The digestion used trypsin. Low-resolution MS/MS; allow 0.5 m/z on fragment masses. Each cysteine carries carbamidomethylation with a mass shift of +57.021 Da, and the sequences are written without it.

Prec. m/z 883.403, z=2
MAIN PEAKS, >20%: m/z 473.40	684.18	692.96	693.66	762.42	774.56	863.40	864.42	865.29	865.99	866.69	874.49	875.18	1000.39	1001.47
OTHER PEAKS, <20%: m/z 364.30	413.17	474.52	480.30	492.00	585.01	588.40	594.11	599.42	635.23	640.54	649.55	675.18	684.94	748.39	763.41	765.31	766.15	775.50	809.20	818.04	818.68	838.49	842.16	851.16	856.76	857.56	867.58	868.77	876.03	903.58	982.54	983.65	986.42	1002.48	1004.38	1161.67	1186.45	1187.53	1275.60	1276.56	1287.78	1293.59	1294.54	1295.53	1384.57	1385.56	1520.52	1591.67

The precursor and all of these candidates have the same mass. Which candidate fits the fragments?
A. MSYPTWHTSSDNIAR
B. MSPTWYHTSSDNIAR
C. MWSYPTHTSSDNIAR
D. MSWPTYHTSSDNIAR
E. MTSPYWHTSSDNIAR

Option A.

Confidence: 99%
Assigned peaks: 473.40 (y4), 474.52 (y4 13C), 585.01 (y10-H2O 2+), 588.40 (y5), 594.11 (y10 2+), 635.23 (y11-H2O 2+), 675.18 (y6), 692.96 (y12 2+), 748.39 (b6-H2O), 762.42 (y7), 763.41 (y7 13C), 765.31 (y13-H2O 2+), 774.56 (y13 2+), 818.04 (y14 2+), 863.40 (y8), 864.42 (y8 13C), 874.49 (precursor-H2O 2+), 875.18 (precursor-NH3 2+), 982.54 (y9-H2O), 986.42 (b8-H2O), 1000.39 (y9), 1001.47 (y9 13C), 1004.38 (b8), 1186.45 (y10), 1187.53 (y10 13C), 1275.60 (b11-H2O), 1276.56 (b11-H2O 13C), 1287.78 (y11), 1293.59 (b11), 1294.54 (b11 13C), 1384.57 (y12), 1385.56 (y12 13C), 1520.52 (b13), 1591.67 (b14)